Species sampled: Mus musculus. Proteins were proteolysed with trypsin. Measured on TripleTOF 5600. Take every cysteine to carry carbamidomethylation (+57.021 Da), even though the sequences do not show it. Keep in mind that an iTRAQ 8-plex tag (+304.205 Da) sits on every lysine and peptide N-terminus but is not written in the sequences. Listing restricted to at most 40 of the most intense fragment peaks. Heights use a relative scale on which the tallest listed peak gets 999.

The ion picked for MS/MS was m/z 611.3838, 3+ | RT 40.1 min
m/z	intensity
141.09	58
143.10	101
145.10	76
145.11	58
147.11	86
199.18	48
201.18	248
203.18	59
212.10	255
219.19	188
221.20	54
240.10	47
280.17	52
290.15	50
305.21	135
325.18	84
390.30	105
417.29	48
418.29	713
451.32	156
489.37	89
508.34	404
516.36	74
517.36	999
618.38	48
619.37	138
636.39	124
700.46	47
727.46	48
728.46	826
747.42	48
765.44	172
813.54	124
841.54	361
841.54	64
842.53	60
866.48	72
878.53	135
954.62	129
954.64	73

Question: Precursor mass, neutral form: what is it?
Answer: Using (m/z − 1.00728) × 3, the mass is 1831.130 Da.

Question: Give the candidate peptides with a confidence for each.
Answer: IVPNILLEQGK, probability 99%

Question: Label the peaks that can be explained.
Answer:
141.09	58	n/a
143.10	101	n/a
145.10	76	n/a
145.11	58	n/a
147.11	86	n/a
199.18	48	n/a
201.18	248	n/a
203.18	59	n/a
212.10	255	internal PN
219.19	188	n/a
221.20	54	n/a
240.10	47	n/a
280.17	52	n/a
290.15	50	n/a
305.21	135	whole tag
325.18	84	internal PNI
390.30	105	a1
417.29	48	n/a
418.29	713	b1
451.32	156	y1
489.37	89	a2
508.34	404	y2
516.36	74	n/a
517.36	999	b2
618.38	48	y3-H2O
619.37	138	y3-NH3
636.39	124	y3
700.46	47	a4
727.46	48	n/a
728.46	826	b4
747.42	48	y4-H2O
765.44	172	y4
813.54	124	n/a
841.54	361	n/a
841.54	64	b5
842.53	60	n/a
866.48	72	n/a
878.53	135	y5
954.62	129	n/a
954.64	73	n/a

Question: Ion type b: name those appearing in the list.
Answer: b1, b2, b4 and b5.

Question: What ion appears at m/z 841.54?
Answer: Ion b5 is the peak at m/z 841.54: the first 5 residues (IVPNI), charge 1+.